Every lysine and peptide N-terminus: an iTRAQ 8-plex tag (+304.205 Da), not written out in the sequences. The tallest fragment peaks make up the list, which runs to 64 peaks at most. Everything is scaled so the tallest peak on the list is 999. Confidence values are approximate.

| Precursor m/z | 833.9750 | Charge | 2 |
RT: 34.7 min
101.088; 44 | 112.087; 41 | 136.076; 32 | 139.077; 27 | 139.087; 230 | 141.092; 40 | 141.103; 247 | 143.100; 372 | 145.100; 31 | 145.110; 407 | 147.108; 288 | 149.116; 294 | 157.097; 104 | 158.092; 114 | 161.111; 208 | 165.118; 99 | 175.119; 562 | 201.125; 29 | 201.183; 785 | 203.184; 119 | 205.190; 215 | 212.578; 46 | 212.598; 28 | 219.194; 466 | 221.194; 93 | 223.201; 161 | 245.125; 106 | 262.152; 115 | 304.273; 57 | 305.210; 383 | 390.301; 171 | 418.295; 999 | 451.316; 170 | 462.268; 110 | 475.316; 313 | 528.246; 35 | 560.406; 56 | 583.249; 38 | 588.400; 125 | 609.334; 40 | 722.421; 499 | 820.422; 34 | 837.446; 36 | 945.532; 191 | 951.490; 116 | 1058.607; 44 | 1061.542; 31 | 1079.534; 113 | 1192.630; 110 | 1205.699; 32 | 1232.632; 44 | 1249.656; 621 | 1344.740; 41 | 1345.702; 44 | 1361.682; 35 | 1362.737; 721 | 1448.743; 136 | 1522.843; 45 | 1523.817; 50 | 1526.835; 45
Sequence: LGLQNDLFSLSR (99%)
PTMs: only the fixed ones
Precursor error: -0.1 ppm
Explained intensity: 47%
Cleavages seen: 10 of 11
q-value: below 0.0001
Protein match: Aminopeptidase (A0A3Q1G8D2)
Location: 632-643
Species: Acanthochromis polyacanthus
Neutral mass: 1665.935 Da
Annotated peaks: 112.087 imm. R-NH3, 158.092 y1-NH3, 175.119 y1, 201.125 int SL, 245.125 y2-NH3, 262.152 y2, 305.210 whole tag, 390.301 a1, 418.295 b1, 462.268 y4, 475.316 b2, 560.406 a3, 588.400 b3, 609.334 y5, 722.421 y6, 820.422 y7-NH3, 837.446 y7, 945.532 b6, 951.490 y8, 1058.607 b7, 1061.542 y9-H2O, 1079.534 y9, 1192.630 y10, 1205.699 b8, 1232.632 y11-NH3, 1249.656 y11

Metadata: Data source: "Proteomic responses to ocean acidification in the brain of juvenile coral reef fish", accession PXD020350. The sample was taken from Acanthochromis polyacanthus. Sample details: material: whole brain; time: juvenile, 5 weeks old; extract: protein, tryptic peptides, SCX fractionated; mixed channels: control and elevated CO2 (short-term, long-term, inter-generational) for sensitive and tolerant parental phenotypes. Digest: trypsin. What were the spectra measured on? Q Exactive HF.